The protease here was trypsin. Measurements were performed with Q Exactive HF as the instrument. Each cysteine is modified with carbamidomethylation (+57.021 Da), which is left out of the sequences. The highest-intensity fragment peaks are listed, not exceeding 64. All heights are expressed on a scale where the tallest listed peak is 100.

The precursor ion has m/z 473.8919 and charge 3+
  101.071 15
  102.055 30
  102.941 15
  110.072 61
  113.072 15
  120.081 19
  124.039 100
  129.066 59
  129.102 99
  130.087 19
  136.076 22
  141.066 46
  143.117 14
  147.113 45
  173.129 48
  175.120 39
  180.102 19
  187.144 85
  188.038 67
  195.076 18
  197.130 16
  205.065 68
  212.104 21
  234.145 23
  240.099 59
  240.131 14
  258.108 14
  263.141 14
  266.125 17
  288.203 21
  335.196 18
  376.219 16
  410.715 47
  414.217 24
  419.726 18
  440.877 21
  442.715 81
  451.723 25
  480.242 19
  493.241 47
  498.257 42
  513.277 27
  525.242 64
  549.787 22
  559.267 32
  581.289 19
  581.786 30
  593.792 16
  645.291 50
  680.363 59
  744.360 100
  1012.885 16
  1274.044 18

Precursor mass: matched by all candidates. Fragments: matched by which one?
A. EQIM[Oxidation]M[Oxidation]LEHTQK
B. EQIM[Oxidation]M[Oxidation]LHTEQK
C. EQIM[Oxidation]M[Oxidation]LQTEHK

Candidate A.

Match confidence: 99%
Annotated peaks:
m/z 147.113: y1
m/z 376.219: y3
m/z 513.277: y4
m/z 451.723: y7^2
m/z 525.242: y8^2
m/z 581.786: y9^2
m/z 258.108: b2
m/z 129.102: y1-18
m/z 130.087: y1-17
m/z 180.102: y3-17^2
m/z 419.726: y7-64^2
m/z 442.715: y7-18^2
m/z 493.241: y8-64^2
m/z 549.787: y9-64^2
m/z 240.099: b2-18
m/z 102.055: a1
m/z 101.071: immonium Q
m/z 110.072: immonium H